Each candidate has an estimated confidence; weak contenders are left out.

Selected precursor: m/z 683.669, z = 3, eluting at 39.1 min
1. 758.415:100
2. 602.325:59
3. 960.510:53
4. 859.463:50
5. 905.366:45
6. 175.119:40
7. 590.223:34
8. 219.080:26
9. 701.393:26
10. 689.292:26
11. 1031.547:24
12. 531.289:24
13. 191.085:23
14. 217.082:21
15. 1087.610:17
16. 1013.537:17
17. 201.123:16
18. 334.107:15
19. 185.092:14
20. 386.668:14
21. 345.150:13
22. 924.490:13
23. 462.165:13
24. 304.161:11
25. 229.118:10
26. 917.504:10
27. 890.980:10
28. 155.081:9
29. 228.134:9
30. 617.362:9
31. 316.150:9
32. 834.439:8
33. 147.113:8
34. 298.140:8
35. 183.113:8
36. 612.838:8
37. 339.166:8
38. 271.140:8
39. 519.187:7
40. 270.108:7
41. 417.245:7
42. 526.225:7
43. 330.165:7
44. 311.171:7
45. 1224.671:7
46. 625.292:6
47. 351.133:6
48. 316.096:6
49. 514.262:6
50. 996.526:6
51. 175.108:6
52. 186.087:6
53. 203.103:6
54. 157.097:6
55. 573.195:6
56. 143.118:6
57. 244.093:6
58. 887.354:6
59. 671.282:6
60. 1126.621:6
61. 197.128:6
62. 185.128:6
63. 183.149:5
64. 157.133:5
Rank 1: M[Oxidation]ADQGAVTDLATTGVANLER
Conf.: confident, 99%
Modifications: oxidation on M1
Elemental formula: C83H141N25O33S
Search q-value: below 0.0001
From protein: Small-conductance mechanosensitive channel (mscS, B6EKX8)
Location: 1-20
Organism: Aliivibrio salmonicida
Observed mass: 2047.985 Da
Stretches of unproven order: M1-A2, T8-D9
Interpreted peaks: b2-CH4SO (155.081); int GV (157.097); int LA-CO (157.133); int TT-CO (175.108); y1 (175.119); int VT-H2O (183.113); int TT-H2O (185.092); int LA (185.128); int QG (186.087); a2 (191.085); int VT (201.123); int TT (203.103); int TD (217.082); b2 (219.080); int NL (228.134); int DL (229.118); int DQ (244.093); b3-CH4SO (270.108); int VTD-H2O (298.140); y2 (304.161); b3-H2O (316.096); int VTD (316.150); int TDL (330.165); b3 (334.107); y3 (417.245); b4 (462.165); y4-NH3 (514.262); b5 (519.187); b6-CH4SO (526.225); y4 (531.289); b6-NH3 (573.195); b6 (590.223); y5 (602.325); b7-CH4SO (625.292); b7-H2O (671.282); b7 (689.292); y6 (701.393); y7 (758.415); y8 (859.463); b9-H2O (887.354); b9 (905.366); y9 (960.510); y10-H2O (1013.537); y10 (1031.547); y11-H2O (1126.621)

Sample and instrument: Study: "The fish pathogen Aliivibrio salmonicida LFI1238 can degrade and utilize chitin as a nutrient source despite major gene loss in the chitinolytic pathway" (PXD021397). Sample: Aliivibrio salmonicida LFI1238. Sample conditions: strain: LFI1238; medium: minimal medium with 1% beta-chitin as sole carbon source; time: mid-exponential phase. Digest: trypsin. Spectra were acquired by HCD fragmentation; the instrument was Q Exactive.